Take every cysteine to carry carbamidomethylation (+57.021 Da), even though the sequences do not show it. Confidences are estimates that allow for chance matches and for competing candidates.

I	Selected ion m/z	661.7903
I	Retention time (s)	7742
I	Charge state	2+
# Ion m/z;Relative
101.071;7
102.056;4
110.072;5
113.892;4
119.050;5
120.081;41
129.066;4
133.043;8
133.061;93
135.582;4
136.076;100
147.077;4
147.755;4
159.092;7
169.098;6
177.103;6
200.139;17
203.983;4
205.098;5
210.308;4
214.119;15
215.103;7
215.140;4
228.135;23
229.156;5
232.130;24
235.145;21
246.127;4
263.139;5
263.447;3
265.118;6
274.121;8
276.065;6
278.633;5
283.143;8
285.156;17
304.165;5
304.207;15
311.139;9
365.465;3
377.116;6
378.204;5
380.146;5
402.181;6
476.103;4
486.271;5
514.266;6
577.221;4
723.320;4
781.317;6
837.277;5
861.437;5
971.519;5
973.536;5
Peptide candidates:
* YTDCLQFYVN - almost certain
Calculated mass: 1321.5649 Da; Precursor mass error: +0.9 ppm; Bonds covered: 5 of 9; Protein: Reticulon-1 (RTN1, Q16799); Location: 675-684; Cleavage: one end was not made by the enzyme
Ion assignments: y1 = 133.061, y2 = 232.130, b2 = 265.118, b3 = 380.146, b6 = 781.317, y2-H2O = 214.119, y2-NH3 = 215.103, int(YV-CO) = 235.145, int(CL-CO) = 246.127, int(YV) = 263.139, int(CL) = 274.121, int(DC) = 276.065, int(FY-CO) = 283.143, int(FY) = 311.139, int(TDC) = 377.116, int(CLQ) = 402.181, Imm-Q = 101.071, Imm-F = 120.081, Imm-C(cam) = 133.043, Imm-Y = 136.076

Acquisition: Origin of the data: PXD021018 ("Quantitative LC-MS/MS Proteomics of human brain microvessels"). Sample: Homo sapiens. Label-free quantitative proteomics of microvessels isolated from human brain samples to measure drug-metabolizing enzymes, transporters and other proteins for use in physiologically based pharmacokinetic models. The samples are individual donor brains. Experimental condition: material: brain microvessels; extract: tryptic peptides (FASP). enzyme=trypsin. Acquired on Q Exactive HF with HCD.